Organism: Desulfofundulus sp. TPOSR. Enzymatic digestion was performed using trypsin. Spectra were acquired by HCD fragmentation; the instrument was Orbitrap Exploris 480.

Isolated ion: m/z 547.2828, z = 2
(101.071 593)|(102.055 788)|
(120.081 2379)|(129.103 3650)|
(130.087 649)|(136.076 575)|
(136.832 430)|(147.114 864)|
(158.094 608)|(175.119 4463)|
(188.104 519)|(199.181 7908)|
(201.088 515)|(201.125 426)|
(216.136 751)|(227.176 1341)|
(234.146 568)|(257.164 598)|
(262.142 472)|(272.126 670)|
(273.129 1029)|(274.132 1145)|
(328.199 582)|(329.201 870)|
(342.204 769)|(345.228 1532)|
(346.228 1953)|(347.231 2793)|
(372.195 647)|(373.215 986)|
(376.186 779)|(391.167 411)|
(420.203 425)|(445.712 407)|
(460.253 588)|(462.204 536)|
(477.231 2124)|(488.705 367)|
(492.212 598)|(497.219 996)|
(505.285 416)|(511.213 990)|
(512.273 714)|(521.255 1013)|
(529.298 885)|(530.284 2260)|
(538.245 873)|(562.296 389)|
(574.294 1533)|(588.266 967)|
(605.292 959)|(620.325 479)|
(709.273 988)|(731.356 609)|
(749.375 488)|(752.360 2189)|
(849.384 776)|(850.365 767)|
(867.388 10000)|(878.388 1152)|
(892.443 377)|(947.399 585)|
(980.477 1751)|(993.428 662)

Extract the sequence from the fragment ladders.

In neutral form, the 2+ precursor at m/z 547.2828 has a mass of 1092.551 Da.

y series read C-terminus first; origin at water plus a proton (19.018):
y1 147.114: +128.096 = K
y2 262.142: +115.028 = D
y3 376.186: +114.044 = N
y4 477.231: +101.045 = T
y5 605.292: +128.061 = Q
y6 752.360: +147.068 = F
y7 867.388: +115.028 = D
y8 980.477: +113.089 = L/I
Taking the last y ion from MH+ leaves 113.08 = L/I

With a proton (1.007) as the starting point, the b ladder from the N-terminus reads:
b2 227.176: +226.169 = maybe L/I + L/I
b3 342.204: +115.028 = D

Peptide matched to the spectrum: LIDFQTNDK, computed mass 1092.545 Da. These steps cannot tell L from I.

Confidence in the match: 0.99
Peak annotations:
101.071  Imm-Q
120.081  Imm-F
129.103  y(1)-H2O
130.087  y(1)-NH3
147.114  y(1)
199.181  a(2)
227.176  b(2)
262.142  y(2)
342.204  b(3)
376.186  y(3)
477.231  y(4)
492.212  DFQT internal
588.266  y(5)-NH3
605.292  y(5)
752.360  y(6)
849.384  y(7)-H2O
850.365  y(7)-NH3
867.388  y(7)
980.477  y(8)